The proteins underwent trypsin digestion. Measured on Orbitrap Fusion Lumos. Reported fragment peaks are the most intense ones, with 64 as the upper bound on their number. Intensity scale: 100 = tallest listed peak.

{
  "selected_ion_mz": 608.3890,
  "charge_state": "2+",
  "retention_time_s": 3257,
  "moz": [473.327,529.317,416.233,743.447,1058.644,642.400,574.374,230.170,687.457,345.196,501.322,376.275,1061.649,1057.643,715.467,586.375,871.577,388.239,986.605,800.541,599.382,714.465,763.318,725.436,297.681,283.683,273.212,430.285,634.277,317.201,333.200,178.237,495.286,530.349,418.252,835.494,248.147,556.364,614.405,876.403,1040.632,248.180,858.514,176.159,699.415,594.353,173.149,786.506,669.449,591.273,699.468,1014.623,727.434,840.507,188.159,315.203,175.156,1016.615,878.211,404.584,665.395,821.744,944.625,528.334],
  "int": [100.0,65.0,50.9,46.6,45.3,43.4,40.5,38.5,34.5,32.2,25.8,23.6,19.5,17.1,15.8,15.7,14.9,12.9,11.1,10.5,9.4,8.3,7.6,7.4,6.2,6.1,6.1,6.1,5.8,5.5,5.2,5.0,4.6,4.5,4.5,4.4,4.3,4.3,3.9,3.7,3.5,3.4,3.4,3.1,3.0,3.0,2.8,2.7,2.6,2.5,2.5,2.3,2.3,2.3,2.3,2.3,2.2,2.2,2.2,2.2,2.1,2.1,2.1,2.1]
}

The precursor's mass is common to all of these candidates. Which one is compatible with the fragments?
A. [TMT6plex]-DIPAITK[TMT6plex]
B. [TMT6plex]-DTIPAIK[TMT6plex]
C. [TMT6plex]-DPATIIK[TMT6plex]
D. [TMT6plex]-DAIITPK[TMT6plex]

The answer is D.

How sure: 0.99
Ion assignments: 230.170 is whole tag; 317.201 is a1; 345.196 is b1; 376.275 is y1; 388.239 is a2; 416.233 is b2; 473.327 is y2; 501.322 is a3; 529.317 is b3; 556.364 is y3-H2O; 574.374 is y3; 599.382 is parent-H2O++; 614.405 is a4; 642.400 is b4; 669.449 is y4-H2O; 687.457 is y4; 725.436 is b5-H2O; 743.447 is b5; 800.541 is y5; 840.507 is b6; 871.577 is y6